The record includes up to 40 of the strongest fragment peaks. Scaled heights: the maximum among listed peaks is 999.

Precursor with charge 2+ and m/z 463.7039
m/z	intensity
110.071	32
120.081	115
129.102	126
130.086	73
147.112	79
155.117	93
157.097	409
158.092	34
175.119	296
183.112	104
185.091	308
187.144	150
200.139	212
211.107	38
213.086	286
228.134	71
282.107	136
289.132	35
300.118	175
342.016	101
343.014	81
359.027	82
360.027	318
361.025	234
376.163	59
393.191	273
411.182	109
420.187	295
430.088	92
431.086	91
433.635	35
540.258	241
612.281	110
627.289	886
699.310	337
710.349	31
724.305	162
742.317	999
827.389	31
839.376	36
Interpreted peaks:
y1+ +R	175.119
y3+ +SM	393.191
y4+ +F	540.258
y5+ +S	627.289
y6+ +D	742.317
y7+ +P	839.376
y7++	420.187
b2+ +SP	185.091
b3+ +D	300.118
y1-NH3+	158.092
y2-NH3+	289.132
y3-NH3+	376.163
y6-H2O+	724.305
y7-H2O++	411.182
b3-H2O+	282.107
a2+	157.097
internal PD	213.086
immonium F	120.081
Proposed peptides:
  SPDSFSMR	0.99
Calculated monoisotopic mass: 925.3964 Da | Cleavages seen: 6 of 7 | Protein match: X-linked retinitis pigmentosa GTPase regulator (RPGR, Q92834) | Taxon: Homo sapiens | Observed mass: 925.393 Da | Order not shown by the fragments: S6-M7

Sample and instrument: Sample source (organism): Homo sapiens. The proteins were cleaved with trypsin. Peptides were fragmented with HCD.